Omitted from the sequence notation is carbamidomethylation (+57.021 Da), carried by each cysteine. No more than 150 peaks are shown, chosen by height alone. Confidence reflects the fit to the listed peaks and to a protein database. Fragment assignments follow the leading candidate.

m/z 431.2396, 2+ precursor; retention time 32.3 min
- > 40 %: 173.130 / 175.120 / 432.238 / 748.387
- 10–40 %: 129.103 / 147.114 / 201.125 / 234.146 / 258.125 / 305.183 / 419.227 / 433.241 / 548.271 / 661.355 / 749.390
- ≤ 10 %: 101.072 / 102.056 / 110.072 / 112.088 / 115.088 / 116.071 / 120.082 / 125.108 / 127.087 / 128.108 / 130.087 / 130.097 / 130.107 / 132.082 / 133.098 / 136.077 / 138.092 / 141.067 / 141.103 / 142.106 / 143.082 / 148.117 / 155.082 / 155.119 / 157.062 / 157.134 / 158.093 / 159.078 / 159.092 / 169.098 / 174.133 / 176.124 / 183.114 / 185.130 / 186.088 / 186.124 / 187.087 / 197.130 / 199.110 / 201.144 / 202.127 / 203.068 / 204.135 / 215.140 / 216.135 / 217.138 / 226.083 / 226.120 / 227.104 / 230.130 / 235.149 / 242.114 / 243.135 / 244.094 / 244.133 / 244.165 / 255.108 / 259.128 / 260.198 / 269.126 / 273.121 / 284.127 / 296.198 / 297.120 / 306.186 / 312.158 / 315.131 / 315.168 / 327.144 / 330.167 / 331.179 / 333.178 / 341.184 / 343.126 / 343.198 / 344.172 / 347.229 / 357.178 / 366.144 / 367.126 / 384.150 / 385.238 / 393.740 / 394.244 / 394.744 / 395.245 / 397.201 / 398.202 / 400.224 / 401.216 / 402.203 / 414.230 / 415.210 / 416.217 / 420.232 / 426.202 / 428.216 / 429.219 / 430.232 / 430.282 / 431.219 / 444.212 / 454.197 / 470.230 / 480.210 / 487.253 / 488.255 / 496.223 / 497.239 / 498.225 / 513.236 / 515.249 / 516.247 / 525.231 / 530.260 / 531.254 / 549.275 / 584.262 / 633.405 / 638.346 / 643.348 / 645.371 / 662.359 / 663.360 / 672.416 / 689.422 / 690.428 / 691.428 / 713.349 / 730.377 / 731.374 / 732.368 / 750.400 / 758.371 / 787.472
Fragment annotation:
- 147.114: y1
- 234.146: y2
- 305.183: y3
- 419.227: y4
- 548.271: y5
- 661.355: y6
- 331.179: y6++
- 748.387: y7
- 201.125: b2
- 129.103: y1-H2O
- 130.087: y1-NH3
- 216.135: y2-H2O
- 401.216: y4-H2O
- 402.203: y4-NH3
- 530.260: y5-H2O
- 643.348: y6-H2O
- 730.377: y7-H2O
- 183.114: b2-H2O
- 296.198: b3-H2O
- 173.130: a2
- 141.067: int(AS-H2O)
- 158.093: int(NA-CO)
- 159.078: int(AS)
- 186.088: int(NA)
- 215.140: int(LE-CO)
- 226.083: int(EN-H2O)
- 243.135: int(LE)
- 244.094: int(EN)
- 255.108: int(NAS-H2O)
- 273.121: int(NAS)
- 297.120: int(ENA-H2O)
- 312.158: int(SLE-H2O)
- 315.131: int(ENA)
- 330.167: int(SLE)
- 357.178: int(LEN)
- 428.216: int(LENA)
- 444.212: int(SLEN)
- 102.056: imm(E)
- 130.107: y1-H2O isotope
- 148.117: y1 isotope
- 174.133: a2 isotope
- 202.127: b2 isotope
- 217.138: y2-H2O isotope
- 235.149: y2 isotope
- 306.186: y3 isotope
- 420.232: y4 isotope
- 429.219: int(LENA) isotope
- 549.275: y5 isotope
- 662.359: y6 isotope
- 663.360: y6 2nd isotope
- 731.374: y7-H2O isotope
- 749.390: y7 isotope
- 750.400: y7 2nd isotope
Proposed sequence: LSLENASK
P(correct): 0.99
Formula: C36H64N10O14 | Calculated mass: 860.4603 Da | Cleavages seen: 7 of 7 | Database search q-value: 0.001 | Source protein: Mitochondrial 37S ribosomal protein MRPS28 (CAALFM_CR01370CA, A0A1D8PRY0) | Species: Candida albicans | Observed mass: 860.465 Da

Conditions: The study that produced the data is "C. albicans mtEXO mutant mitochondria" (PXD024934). Source organism: Candida albicans. Experimental condition: material: isolated mitochondria; extract: FASP trypsin digest. The protease here was trypsin. Which instrument and fragmentation? LTQ Orbitrap Elite and HCD.